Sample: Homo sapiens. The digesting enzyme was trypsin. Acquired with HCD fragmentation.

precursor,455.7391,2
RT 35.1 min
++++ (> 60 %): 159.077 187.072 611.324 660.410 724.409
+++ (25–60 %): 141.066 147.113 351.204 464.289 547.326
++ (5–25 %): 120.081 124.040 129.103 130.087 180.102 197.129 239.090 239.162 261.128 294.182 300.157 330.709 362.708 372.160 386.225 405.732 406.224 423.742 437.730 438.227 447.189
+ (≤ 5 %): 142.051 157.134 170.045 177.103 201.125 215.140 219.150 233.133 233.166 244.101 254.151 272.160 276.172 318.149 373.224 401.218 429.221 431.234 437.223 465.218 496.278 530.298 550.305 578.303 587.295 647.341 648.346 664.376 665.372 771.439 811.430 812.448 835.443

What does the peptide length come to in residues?
Residues: 8.

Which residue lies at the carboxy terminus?
The residue is lysine (K).

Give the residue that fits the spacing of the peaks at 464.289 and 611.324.
Here the gap is 147.035, a match for methionine (M) with oxidation with its residue mass of 147.035.

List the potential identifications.
GELM[Oxidation]IGFK
ID confidence: 99%
Other possibilities: n/a

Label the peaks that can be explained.
m/z 120.081: Imm-F
m/z 129.103: y1-H2O
m/z 130.087: y1-NH3
m/z 147.113: y1
m/z 159.077: a2
m/z 187.072: b2
m/z 233.133: internal-LM[Oxidation]-CO
m/z 261.128: internal-LM[Oxidation]
m/z 272.160: a3
m/z 276.172: y2-H2O
m/z 294.182: y2
m/z 300.157: b3
m/z 318.149: internal-M[Oxidation]IG
m/z 330.709: y6-CH4SO^2
m/z 351.204: y3
m/z 362.708: y6^2
m/z 423.742: precursor-CH4SO^2
m/z 431.234: internal-LM[Oxidation]IG
m/z 447.189: b4
m/z 464.289: y4
m/z 465.218: internal-M[Oxidation]IGF
m/z 496.278: b5-CH4SO
m/z 547.326: y5-CH4SO
m/z 611.324: y5
m/z 660.410: y6-CH4SO
m/z 724.409: y6
m/z 835.443: y7-H2O

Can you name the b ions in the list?
b2, b3 and b4.

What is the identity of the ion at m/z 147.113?
Assignment for m/z 147.113: y1, i.e. the last residue (K), charge 1+.